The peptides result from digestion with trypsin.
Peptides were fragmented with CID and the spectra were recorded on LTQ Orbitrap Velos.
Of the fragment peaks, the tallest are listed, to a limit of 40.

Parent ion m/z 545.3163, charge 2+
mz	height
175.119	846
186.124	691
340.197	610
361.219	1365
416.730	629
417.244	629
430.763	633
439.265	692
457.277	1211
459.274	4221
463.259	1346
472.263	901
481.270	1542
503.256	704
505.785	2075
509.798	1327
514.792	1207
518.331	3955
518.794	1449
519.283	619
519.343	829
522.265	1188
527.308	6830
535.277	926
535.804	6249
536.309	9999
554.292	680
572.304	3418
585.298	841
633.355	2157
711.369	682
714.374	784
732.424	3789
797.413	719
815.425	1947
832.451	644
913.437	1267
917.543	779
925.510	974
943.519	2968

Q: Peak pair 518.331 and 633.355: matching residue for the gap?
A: With a residue mass of 115.027, aspartate (D) matches the gap of 115.024.

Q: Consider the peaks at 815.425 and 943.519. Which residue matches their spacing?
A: Observed difference: 128.094. Matching residue: lysine (K). Residue mass: 128.095.

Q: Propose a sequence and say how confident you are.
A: ATGKVDAATKK (99%)

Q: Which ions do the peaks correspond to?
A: 518.331 is y5, 633.355 is y6, 732.424 is y7, 430.763 is y8++, 917.543 is y9, 459.274 is y9++, 509.798 is y10++, 457.277 is b5, 572.304 is b6, 714.374 is b8, 815.425 is b9, 943.519 is b10, 472.263 is b10++, 340.197 is b4-H2O, 439.265 is b5-H2O, 554.292 is b6-H2O, 797.413 is b9-H2O, 925.510 is b10-H2O, 463.259 is b10-H2O++, 536.309 is precursor-H2O++, 186.124 is int GK